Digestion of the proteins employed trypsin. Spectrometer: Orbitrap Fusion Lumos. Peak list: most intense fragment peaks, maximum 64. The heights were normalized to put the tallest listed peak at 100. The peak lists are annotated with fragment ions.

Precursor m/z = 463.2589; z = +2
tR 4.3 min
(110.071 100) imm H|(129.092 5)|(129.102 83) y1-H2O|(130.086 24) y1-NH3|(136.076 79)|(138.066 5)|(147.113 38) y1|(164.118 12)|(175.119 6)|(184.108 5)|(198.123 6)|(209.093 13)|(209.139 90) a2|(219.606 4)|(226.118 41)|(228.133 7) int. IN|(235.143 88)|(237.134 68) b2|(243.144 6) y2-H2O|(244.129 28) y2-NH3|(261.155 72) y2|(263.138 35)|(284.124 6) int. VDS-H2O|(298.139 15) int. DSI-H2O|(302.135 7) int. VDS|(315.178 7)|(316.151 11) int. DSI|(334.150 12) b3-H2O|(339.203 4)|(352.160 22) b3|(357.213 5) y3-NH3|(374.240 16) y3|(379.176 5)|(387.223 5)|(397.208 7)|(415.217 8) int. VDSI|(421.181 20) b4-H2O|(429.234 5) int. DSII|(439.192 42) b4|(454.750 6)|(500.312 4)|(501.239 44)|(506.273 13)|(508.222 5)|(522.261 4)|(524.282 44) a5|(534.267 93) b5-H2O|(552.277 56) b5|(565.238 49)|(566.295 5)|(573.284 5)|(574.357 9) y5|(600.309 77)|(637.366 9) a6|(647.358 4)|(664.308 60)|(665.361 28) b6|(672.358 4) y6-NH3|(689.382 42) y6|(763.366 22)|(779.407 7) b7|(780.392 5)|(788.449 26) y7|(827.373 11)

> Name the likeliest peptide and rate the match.
HVDSIINK
Conf.: 0.99

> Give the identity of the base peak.
m/z 110.071 is identified as imm H, representing the immonium ion of histidine.